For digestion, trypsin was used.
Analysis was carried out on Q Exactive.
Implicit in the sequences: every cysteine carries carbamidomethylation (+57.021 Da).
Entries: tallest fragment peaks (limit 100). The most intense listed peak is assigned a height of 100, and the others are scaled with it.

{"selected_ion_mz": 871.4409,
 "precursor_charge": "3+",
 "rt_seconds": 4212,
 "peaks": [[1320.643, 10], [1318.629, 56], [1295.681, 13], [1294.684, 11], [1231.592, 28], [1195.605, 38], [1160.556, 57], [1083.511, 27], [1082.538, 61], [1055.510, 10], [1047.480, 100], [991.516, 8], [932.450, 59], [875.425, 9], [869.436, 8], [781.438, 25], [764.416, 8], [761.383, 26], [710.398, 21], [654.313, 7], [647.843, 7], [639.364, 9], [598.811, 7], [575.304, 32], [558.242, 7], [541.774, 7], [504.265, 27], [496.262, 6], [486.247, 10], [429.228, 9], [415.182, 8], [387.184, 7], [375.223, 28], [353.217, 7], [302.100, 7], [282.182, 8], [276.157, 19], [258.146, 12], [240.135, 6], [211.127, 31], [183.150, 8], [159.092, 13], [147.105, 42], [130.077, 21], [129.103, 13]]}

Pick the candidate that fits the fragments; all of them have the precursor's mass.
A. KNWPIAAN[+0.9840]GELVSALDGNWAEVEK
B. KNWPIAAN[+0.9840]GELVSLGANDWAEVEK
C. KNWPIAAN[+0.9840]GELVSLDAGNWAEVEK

The answer is A. Tally of matched b and y ions: 21 for A, 16 for B and 19 for C.

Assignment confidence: highly likely, 95%
Explained peaks:
276.157	y2
375.223	y3
504.265	y4
575.304	y5
761.383	y6
875.425	y7
932.450	y8
1047.480	y9
1160.556	y10
1231.592	y11
1318.629	y12
429.228	b3
639.364	b5
710.398	b6
781.438	b7
1082.538	b10
541.774	b10²⁺
1195.605	b11
1294.684	b12
647.843	b12²⁺
869.436	b17²⁺
129.103	y1-H2O
258.146	y2-H2O
486.247	y4-H2O
764.416	b7-NH3
282.182	int(PIA)
302.100	int(N[+0.9840]GE)
353.217	int(PIAA)
415.182	int(N[+0.9840]GEL)
159.092	W immonium
1295.681	b12 isotope